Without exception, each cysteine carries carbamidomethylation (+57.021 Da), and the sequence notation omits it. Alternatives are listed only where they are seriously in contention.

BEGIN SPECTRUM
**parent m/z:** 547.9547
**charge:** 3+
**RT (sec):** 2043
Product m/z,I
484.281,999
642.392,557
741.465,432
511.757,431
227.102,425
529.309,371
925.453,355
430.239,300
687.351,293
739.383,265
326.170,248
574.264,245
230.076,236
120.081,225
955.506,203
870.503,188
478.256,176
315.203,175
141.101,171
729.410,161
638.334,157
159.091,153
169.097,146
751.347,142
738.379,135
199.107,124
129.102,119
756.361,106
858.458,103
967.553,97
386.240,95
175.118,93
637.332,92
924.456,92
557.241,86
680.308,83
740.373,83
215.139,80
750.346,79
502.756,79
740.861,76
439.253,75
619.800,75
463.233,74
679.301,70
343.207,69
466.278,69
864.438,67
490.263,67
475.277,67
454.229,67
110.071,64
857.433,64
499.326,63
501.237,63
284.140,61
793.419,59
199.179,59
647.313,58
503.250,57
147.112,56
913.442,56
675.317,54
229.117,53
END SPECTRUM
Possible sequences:
1. KDMAQLPETEIAPAK: 99%
PTMs: none; Matched intensity: 26%; Bonds covered: 8 of 14; Organism: Homo sapiens; Neutral mass: 1640.842 Da; Residues whose order the peaks leave open: K1-Q5, T9-E10, P13-A14
Annotated peaks: 129.102 [y1-H2O] | 147.112 [y1] | 227.102 [b2-NH3] | 315.203 [y3] | 386.240 [y4] | 478.256 [y9++] | 499.326 [y5] | 557.241 [b5-NH3] | 574.264 [b5] | 619.800 [b11-H2O++] | 687.351 [b6] | 729.410 [y7] | 739.383 [b14-H2O++] | 858.458 [y8] | 913.442 [b8] | 955.506 [y9]

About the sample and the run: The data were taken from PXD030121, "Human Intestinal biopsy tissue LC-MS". Species of origin: Homo sapiens. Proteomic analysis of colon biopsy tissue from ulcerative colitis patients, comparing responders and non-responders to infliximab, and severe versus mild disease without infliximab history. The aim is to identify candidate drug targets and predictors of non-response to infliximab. Sample details: material: colon biopsy tissue; clinical group: severe ulcerative colitis; treatment: none (no infliximab history). Digestion: trypsin. Instrument: Orbitrap Exploris 480, HCD.